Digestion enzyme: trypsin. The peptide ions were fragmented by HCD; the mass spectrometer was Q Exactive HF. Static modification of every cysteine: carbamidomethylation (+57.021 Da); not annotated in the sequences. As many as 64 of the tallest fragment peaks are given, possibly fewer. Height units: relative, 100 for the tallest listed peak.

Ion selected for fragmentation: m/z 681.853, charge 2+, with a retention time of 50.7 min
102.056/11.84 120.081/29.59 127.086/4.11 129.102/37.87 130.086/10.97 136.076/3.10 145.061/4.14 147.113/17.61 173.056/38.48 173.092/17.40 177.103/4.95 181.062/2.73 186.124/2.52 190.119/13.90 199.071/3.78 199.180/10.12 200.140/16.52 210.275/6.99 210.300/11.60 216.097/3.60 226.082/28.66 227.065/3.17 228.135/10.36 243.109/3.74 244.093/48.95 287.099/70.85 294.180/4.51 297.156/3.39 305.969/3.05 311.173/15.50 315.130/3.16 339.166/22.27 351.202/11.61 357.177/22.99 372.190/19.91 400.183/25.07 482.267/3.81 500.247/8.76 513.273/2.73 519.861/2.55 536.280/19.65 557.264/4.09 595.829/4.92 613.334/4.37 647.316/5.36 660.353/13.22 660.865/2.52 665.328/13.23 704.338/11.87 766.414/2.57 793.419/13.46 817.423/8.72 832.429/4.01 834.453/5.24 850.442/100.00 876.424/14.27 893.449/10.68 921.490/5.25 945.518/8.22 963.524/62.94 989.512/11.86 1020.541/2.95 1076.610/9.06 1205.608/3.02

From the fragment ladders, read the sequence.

The precursor appears at m/z 681.853 with charge 2+; its neutral mass is 1361.691 Da.

y series, C-terminal residue first, counted from water plus a proton (19.018):
y1 147.113: +128.095 = K
y2 294.180: +147.067 = F
y3 351.202: +57.022 = G
y5 536.280: +185.078 = a mass that would fit A + N, or G + Q
y6 665.328: +129.048 = E
y7 793.419: +128.091 = K
y8 850.442: +57.023 = G
y9 963.524: +113.082 = L/I
y10 1076.610: +113.086 = L/I
MH+ exceeds the last y ion by 286.09, corresponding to an unresolved gap

The b series goes from the N-terminus, and its starting value is a proton (1.007):
b? 173.056: +172.049 = a mass that would fit D + G
b? 287.099: +114.043 = N
b? 400.183: +113.084 = L/I
b? 513.273: +113.090 = L/I

Sequence with mass gaps: [gap 172.049]NLLGKE[gap 185.078]GFK. Mass does not tell L from I, so L stands for either.

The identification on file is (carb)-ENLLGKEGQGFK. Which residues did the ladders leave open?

(carb)-E accounts for the 172.049 gap (calc. 172.048).
GQ accounts for the 185.078 gap (calc. 185.080).
Peptide mass: 1361.694 Da (calculated).

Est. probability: 90%
Peak annotations:
y1: 147.113
y2: 294.180
y3: 351.202
y5: 536.280
y6: 665.328
y7: 793.419
y8: 850.442
y9: 963.524
y9(2+): 482.267
y10: 1076.610
y11(2+): 595.829
b1: 173.056
b2: 287.099
b3: 400.183
b4: 513.273
y1-H2O: 129.102
y1-NH3: 130.086
y6-H2O: 647.316
y8-H2O: 832.429
y9-H2O: 945.518
a1: 145.061
a3: 372.190
internal GK: 186.124
internal NL-CO: 200.140
internal NL: 228.135
internal GQG: 243.109
internal EGQ: 315.130
immonium E: 102.056
immonium F: 120.081